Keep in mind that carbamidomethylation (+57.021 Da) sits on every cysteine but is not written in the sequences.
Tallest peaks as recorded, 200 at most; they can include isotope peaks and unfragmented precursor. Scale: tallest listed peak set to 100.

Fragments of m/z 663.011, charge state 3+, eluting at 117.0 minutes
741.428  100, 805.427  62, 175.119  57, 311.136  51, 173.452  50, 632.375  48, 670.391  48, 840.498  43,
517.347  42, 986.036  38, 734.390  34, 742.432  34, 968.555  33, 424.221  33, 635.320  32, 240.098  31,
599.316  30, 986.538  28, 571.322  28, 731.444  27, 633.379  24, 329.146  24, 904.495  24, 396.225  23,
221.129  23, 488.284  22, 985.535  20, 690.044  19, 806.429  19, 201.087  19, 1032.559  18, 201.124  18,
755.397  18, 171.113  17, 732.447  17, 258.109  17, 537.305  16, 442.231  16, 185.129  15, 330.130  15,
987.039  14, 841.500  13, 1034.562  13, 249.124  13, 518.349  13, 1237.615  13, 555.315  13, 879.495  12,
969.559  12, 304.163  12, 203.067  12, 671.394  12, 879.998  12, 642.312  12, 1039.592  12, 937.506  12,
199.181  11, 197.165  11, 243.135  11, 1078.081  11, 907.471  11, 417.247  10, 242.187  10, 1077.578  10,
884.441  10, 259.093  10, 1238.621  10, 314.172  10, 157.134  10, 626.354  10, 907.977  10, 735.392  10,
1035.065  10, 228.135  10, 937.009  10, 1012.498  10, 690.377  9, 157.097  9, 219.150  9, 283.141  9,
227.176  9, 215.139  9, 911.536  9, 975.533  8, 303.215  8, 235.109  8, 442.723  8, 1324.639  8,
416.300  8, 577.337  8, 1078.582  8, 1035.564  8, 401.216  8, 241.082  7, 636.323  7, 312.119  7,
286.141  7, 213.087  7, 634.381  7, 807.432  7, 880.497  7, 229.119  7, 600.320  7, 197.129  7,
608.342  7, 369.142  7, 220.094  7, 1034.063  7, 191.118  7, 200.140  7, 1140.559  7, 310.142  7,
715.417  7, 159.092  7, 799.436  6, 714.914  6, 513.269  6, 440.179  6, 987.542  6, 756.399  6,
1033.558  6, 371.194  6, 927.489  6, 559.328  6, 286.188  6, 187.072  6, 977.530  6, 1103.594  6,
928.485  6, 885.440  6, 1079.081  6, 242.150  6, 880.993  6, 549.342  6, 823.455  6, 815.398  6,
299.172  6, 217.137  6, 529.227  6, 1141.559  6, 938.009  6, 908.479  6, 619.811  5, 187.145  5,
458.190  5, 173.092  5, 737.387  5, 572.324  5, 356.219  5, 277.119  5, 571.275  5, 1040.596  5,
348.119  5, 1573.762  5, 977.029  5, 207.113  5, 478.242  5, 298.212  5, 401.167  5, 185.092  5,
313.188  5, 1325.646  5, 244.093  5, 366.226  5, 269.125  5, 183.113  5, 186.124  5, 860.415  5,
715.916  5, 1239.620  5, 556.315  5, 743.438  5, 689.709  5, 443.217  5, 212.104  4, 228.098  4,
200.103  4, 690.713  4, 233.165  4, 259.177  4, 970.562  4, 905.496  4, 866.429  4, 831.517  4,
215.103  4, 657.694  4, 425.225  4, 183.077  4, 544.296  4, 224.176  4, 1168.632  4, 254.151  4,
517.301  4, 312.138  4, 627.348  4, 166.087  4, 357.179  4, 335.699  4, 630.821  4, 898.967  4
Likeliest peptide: EQAIIAEEAGAVAVM[Oxidation]ALER - very strong, 99%
Modifications: oxidation on M15 | Chemical formula: C84H143N23O30S | Monoisotopic mass: 1986.0092 Da | Matched intensity: 46% | Source protein: Pyridoxal 5'-phosphate synthase subunit PdxS (pdxS, Q8RDP7) | Measured neutral mass: 1986.011 Da | Residues the ladder does not order: E1-Q2
Assignments:
y7-CH4SO	741.428
y7	805.427
y1	175.119
b3-H2O	311.136
y6-CH4SO	670.391
y8-CH4SO	840.498
y6	734.390
y7-CH4SO iso1	742.432
y10-CH4SO	968.555
b4-H2O	424.221
y5	635.320
b2-H2O	240.098
y5-CH4SO	571.322
b3	329.146
y8	904.495
y4	488.284
y7 iso1	806.429
y10	1032.559
b7	755.397
b2	258.109
b5-H2O	537.305
b4	442.231
internal AEE	330.130
y8-CH4SO iso1	841.500
b5	555.315
y10-CH4SO iso1	969.559
y2	304.163
y6-CH4SO iso1	671.394
y11-CH4SO	1039.592
y3	417.247
b8	884.441
internal IAE	314.172
b6	626.354
y6 iso1	735.392
internal GAV	228.135
b10	1012.498
y9-CH4SO	911.536
y9	975.533
b2-NH3	241.082
y5 iso1	636.323
b3-NH3	312.119
y7 iso2	807.432
b6-H2O	608.342
b7 iso1	756.399
y10 iso1	1033.558
y11	1103.594
b8 iso1	885.440
internal AVA	242.150
internal AGAV	299.172
b7-H2O	737.387
y5-CH4SO iso1	572.324
y11-CH4SO iso1	1040.596
internal AII	298.212
internal AEEA	401.167
internal QAI	313.188
b5 iso1	556.315
y7-CH4SO iso2	743.438
internal IAEE	443.217
internal AGA	200.103
y10-CH4SO iso2	970.562
y8 iso1	905.496
b8-H2O	866.429
b4-H2O iso1	425.225
y12-CH4SO	1168.632
b3-H2O iso1	312.138

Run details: The material is from Fusobacterium nucleatum subsp. nucleatum ATCC 23726. Sample details: strain: ATCC 23726; material: cells; genome: NZ_CP028109.1. For digestion, trypsin was used. These are HCD spectra acquired on Orbitrap Fusion.